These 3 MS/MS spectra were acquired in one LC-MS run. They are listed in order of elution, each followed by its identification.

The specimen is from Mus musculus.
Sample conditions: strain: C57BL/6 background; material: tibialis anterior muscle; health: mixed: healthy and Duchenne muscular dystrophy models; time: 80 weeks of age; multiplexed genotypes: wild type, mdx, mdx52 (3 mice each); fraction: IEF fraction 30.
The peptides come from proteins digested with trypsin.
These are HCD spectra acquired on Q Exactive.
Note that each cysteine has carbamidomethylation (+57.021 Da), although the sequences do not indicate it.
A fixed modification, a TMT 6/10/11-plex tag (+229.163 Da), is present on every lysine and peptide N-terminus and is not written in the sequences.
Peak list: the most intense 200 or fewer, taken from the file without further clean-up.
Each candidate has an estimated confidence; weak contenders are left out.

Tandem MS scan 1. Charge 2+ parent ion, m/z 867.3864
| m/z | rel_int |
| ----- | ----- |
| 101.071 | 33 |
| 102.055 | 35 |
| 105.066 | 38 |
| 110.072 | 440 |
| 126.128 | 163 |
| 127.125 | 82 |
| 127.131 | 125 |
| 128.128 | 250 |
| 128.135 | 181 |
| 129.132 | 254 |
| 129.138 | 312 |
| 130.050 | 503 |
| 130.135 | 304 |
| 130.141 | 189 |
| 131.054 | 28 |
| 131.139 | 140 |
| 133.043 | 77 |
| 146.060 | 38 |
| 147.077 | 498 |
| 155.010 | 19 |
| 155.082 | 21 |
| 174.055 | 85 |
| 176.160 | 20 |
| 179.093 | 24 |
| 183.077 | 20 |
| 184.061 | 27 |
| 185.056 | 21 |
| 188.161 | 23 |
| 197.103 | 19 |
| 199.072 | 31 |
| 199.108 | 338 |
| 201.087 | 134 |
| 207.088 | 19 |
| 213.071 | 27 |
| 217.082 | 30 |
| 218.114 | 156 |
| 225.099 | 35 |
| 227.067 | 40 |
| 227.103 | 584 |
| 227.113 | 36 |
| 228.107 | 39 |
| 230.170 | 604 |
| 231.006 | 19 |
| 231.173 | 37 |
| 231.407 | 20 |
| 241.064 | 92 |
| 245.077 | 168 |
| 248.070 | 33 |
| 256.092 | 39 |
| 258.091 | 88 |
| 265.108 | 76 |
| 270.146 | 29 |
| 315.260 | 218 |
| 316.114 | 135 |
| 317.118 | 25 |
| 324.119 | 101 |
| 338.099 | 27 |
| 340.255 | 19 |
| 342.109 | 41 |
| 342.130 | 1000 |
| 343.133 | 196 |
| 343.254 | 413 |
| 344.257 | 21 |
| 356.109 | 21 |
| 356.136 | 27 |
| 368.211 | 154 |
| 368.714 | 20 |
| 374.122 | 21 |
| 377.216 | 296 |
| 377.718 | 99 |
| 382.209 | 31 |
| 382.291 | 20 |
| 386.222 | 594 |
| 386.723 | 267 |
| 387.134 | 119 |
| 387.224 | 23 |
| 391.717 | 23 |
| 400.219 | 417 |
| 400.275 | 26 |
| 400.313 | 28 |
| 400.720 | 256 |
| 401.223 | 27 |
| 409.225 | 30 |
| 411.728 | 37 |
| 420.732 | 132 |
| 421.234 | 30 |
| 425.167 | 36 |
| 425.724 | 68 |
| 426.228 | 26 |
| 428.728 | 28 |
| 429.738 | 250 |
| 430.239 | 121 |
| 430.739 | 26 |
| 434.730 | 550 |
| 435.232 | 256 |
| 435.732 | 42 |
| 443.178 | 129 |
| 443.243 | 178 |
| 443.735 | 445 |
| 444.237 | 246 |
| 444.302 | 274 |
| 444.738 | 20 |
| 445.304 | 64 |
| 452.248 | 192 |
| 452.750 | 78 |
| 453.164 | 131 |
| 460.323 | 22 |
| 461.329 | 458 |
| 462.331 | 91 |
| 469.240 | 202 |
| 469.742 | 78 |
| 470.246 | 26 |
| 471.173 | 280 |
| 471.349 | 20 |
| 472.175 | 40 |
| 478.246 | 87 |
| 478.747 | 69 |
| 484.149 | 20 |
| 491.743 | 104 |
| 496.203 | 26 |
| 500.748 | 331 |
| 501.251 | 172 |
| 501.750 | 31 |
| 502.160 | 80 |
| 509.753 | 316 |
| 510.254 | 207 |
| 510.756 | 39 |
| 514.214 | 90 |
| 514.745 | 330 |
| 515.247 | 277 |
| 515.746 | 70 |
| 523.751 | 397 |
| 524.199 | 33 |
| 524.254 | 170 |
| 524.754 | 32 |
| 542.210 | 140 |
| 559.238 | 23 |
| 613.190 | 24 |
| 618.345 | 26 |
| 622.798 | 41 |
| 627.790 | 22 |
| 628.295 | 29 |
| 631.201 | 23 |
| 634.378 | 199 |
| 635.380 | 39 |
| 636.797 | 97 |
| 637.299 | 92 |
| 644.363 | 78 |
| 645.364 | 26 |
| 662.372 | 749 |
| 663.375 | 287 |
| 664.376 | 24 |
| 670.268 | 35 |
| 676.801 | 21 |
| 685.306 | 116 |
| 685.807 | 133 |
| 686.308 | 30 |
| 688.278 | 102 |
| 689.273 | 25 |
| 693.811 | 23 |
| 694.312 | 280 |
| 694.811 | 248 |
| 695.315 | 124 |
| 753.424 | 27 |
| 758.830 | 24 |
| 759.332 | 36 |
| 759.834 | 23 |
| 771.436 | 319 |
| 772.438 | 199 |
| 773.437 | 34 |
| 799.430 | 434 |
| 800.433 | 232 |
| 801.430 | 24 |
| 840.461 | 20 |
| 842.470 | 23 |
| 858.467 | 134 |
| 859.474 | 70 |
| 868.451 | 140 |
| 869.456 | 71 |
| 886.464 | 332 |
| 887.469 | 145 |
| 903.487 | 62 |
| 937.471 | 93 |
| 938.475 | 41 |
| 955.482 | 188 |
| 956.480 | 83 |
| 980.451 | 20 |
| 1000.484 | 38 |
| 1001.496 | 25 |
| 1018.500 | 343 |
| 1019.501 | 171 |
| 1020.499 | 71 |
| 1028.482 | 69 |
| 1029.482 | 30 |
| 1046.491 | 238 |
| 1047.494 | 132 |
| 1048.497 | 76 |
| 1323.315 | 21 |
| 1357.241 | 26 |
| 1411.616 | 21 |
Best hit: LTW(diox)HSCPEDEAQ [90%]
Share of listed intensity explained: 55%
Protein: Chromobox protein homolog 3 (Cbx3, P23198)
Fragment assignments:
imm. Q: 101.07
imm. E: 102.06
imm. H: 110.07
reporter ion: 126.13
reporter ion: 127.13
reporter ion: 127.13
reporter ion: 128.13
reporter ion: 128.14
reporter ion: 129.13
reporter ion: 129.14
reporter ion: 130.14
reporter ion: 130.14
reporter ion: 131.14
imm. C(cam): 133.04
y1: 147.08
y2-NH3: 201.09
y2: 218.11
intact tag: 230.17
intact tag M+1: 231.17
a1: 315.26
internal DEA: 316.11
internal DEA M+1: 317.12
internal PED-H2O: 324.12
internal PED: 342.13
internal PED M+1: 343.13
b1: 343.25
b1 M+1: 344.26
internal EDE-H2O: 356.11
internal EDE: 374.12
internal CPE: 387.13
b2: 444.30
b2 M+1: 445.30
internal PEDE: 471.17
internal PEDE M+1: 472.18
internal CPED: 502.16
b6-H2O(2+): 514.75
b6-H2O(2+) M+1: 515.25
b6-H2O(2+) M+2: 515.75
b6(2+): 523.75
b6(2+) M+1: 524.25
b6(2+) M+2: 524.75
internal PEDEA: 542.21
b8-H2O(2+): 627.79
b8-H2O(2+) M+1: 628.30
a3: 634.38
a3 M+1: 635.38
b8(2+): 636.80
b8(2+) M+1: 637.30
b3-H2O: 644.36
b3-H2O M+1: 645.36
b3: 662.37
b3 M+1: 663.38
b3 M+2: 664.38
y6-H2O: 670.27
b9-H2O(2+): 685.31
b9-H2O(2+) M+1: 685.81
b9-H2O(2+) M+2: 686.31
y6: 688.28
b9(2+): 694.31
b9(2+) M+1: 694.81
b9(2+) M+2: 695.32
b10(2+): 758.83
b10(2+) M+1: 759.33
b10(2+) M+2: 759.83
a4: 771.44
a4 M+1: 772.44
a4 M+2: 773.44
b4: 799.43
b4 M+1: 800.43
b4 M+2: 801.43
a5: 858.47
a5 M+1: 859.47
b5: 886.46
b5 M+1: 887.47
a6: 1018.50
a6 M+1: 1019.50
a6 M+2: 1020.50
b6-H2O: 1028.48
b6-H2O M+1: 1029.48
b6: 1046.49
b6 M+1: 1047.49
b6 M+2: 1048.50

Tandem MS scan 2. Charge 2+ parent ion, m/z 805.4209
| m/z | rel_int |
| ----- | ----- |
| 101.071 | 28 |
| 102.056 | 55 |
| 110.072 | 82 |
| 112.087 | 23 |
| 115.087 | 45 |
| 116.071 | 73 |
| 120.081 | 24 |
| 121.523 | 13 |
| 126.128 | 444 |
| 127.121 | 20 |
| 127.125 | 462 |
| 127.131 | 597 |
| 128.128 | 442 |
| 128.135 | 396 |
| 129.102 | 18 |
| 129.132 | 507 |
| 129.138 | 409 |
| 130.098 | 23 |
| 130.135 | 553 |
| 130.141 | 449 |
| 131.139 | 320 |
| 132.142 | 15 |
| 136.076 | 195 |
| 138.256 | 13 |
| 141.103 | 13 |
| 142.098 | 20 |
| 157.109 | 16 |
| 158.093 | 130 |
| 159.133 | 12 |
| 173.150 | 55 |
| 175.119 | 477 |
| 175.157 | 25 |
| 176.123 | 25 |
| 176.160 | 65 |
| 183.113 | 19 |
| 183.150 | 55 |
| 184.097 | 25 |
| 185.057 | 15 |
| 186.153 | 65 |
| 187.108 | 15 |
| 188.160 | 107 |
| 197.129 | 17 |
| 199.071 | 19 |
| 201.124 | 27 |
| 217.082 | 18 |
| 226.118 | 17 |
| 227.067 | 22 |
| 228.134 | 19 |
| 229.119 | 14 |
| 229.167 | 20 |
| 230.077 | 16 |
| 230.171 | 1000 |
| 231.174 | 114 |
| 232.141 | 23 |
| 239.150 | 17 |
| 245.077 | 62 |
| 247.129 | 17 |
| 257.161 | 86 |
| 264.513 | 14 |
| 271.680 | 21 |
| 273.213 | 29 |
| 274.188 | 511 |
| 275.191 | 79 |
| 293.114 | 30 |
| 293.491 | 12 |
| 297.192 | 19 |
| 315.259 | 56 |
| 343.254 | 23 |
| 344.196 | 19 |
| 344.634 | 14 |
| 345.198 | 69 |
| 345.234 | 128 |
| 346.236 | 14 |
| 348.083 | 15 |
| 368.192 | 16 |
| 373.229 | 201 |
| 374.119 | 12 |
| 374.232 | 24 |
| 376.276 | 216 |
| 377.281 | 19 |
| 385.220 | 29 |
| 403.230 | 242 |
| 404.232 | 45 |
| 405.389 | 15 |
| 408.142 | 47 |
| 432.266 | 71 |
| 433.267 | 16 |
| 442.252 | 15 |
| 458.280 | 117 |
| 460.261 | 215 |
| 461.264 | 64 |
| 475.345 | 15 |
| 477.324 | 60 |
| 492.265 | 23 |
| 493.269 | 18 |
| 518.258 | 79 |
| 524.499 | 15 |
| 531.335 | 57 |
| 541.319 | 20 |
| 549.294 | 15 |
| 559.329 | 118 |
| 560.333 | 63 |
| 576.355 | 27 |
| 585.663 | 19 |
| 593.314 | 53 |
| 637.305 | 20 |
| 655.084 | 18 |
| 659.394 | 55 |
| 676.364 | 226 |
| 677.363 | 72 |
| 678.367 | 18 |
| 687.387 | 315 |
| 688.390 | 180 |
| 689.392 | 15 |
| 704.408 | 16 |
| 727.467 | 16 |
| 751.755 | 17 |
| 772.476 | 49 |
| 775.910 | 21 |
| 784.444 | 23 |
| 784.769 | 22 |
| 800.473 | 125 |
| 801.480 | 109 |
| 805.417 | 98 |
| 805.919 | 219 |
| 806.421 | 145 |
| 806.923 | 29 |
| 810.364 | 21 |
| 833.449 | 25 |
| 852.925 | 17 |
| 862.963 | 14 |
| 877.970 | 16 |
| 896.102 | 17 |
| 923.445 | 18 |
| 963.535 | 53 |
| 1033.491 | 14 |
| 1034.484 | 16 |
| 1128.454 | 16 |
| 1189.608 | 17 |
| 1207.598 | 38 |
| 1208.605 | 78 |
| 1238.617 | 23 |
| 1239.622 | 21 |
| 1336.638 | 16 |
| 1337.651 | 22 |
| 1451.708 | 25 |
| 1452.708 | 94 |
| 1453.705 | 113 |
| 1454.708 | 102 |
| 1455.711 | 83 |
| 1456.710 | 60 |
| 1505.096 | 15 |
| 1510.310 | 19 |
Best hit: E(me)SVQLYEDEVR [90%]
Share of listed intensity explained: 75%
Protein: Synemin (Synm, Q70IV5)
Fragment assignments:
imm. Q: 101.07
imm. E: 102.06
imm. R-NH3: 112.09
reporter ion: 126.13
reporter ion: 127.12
reporter ion: 127.13
reporter ion: 127.13
reporter ion: 128.13
reporter ion: 128.14
reporter ion: 129.13
reporter ion: 129.14
reporter ion: 130.14
reporter ion: 130.14
reporter ion: 131.14
reporter ion M+1: 132.14
imm. Y: 136.08
y1-H2O: 157.11
y1-NH3: 158.09
y1: 175.12
y1 M+1: 176.12
internal SV: 187.11
internal EV-CO: 201.12
internal ED-CO: 217.08
internal ED-H2O: 227.07
internal VQ: 228.13
internal EV: 229.12
intact tag: 230.17
intact tag M+1: 231.17
internal ED: 245.08
y2-NH3: 257.16
y2: 274.19
y2 M+1: 275.19
internal YE: 293.11
a1: 345.23
a1 M+1: 346.24
b1: 373.23
internal EDE: 374.12
b1 M+1: 374.23
y3-H2O: 385.22
y3: 403.23
y3 M+1: 404.23
internal YED: 408.14
a2: 432.27
a2 M+1: 433.27
b2-H2O: 442.25
b2: 460.26
b2 M+1: 461.26
y4: 518.26
a3: 531.34
b3-H2O: 541.32
b3: 559.33
b3 M+1: 560.33
a4: 659.39
b4: 687.39
b4 M+1: 688.39
b4 M+2: 689.39
a5: 772.48
b5: 800.47
b5 M+1: 801.48
p(2+): 805.42
y6: 810.36
y7: 923.45
b6: 963.54
y8-H2O: 1033.49
y8-NH3: 1034.48
b8: 1207.60
b9: 1336.64
b9 M+1: 1337.65

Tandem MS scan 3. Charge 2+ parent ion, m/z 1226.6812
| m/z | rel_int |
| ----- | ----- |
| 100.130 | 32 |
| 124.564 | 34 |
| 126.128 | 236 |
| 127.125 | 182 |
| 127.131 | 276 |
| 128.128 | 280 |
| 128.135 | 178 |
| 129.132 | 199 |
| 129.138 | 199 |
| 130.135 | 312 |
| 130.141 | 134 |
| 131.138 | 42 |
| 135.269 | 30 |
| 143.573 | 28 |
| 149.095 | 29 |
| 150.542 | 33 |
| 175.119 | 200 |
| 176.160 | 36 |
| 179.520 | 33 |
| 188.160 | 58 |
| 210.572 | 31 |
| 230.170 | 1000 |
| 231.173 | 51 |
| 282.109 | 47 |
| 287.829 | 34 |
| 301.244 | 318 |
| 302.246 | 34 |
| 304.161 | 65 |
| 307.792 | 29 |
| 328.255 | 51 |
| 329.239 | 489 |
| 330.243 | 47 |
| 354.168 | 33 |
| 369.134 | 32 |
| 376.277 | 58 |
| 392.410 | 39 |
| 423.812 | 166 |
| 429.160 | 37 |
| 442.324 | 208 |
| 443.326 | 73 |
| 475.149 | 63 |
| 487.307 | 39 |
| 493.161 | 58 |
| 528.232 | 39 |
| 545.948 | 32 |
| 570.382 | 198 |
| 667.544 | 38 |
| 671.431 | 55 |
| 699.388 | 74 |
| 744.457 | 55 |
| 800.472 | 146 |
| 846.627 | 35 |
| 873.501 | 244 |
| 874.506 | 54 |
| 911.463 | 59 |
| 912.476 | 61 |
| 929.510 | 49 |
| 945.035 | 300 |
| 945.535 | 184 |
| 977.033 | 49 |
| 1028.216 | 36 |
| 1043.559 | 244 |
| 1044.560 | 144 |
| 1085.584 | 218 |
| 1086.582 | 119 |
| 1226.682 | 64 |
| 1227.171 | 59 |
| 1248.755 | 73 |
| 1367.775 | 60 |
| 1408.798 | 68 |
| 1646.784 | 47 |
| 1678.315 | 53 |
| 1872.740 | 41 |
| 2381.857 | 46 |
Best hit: VLQTEENPLLPDEKPDR via the M+1 peak [99%]
Share of listed intensity explained: 73%
Protein: Ecto-ADP-ribosyltransferase 3 (Art3, Q8R2G4)
Fragment assignments:
reporter ion: 126.13
reporter ion: 127.13
reporter ion: 127.13
reporter ion: 128.13
reporter ion: 128.14
reporter ion: 129.13
reporter ion: 129.14
reporter ion: 130.14
reporter ion: 130.14
reporter ion: 131.14
y1: 175.12
intact tag: 230.17
intact tag M+1: 231.17
a1: 301.24
a1 M+1: 302.25
b1: 329.24
b1 M+1: 330.24
b2: 442.32
b2 M+1: 443.33
internal EK: 487.31
b3: 570.38
b4: 671.43
internal PDEK: 699.39
y4: 744.46
b5: 800.47
y5: 873.50
y5 M+1: 874.51
internal PDEKPD: 911.46
b6: 929.51
b7: 1043.56
b7 M+1: 1044.56
y7: 1085.58
y7 M+1: 1086.58
y10: 1408.80